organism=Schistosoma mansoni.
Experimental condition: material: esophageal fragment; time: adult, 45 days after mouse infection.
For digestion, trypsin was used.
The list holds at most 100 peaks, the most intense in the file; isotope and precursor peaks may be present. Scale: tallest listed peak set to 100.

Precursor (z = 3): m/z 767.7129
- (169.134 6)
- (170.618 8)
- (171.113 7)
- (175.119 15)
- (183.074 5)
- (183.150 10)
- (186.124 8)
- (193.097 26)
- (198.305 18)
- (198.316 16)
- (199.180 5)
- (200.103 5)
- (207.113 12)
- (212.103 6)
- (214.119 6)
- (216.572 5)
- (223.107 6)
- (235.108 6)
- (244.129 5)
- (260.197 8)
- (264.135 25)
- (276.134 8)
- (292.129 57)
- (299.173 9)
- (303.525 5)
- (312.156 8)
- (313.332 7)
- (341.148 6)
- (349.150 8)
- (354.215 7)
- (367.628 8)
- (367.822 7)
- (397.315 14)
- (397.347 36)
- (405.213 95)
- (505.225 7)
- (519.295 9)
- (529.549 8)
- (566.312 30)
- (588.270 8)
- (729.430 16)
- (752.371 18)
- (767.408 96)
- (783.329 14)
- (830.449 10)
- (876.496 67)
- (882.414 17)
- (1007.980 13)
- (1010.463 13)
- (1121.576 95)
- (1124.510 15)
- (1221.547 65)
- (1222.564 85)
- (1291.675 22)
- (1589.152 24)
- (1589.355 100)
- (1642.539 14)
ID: FSNAYEAVQAVNMFNNQILK
Est. probability: 90%
Runners-up: none close
Modifications: none
Mass error: -3.9 ppm
Matched intensity: 23%
Peak annotations:
* 1121.576 = y9
* 876.496 = y7
* 1291.675 = y11
* 882.414 = b8
* 729.430 = y6
* 783.329 = b7
* 1010.463 = b9
* 207.113 = a2
* 299.173 = internal-AVQ
* 349.150 = b3
* 260.197 = y2
* 235.108 = b2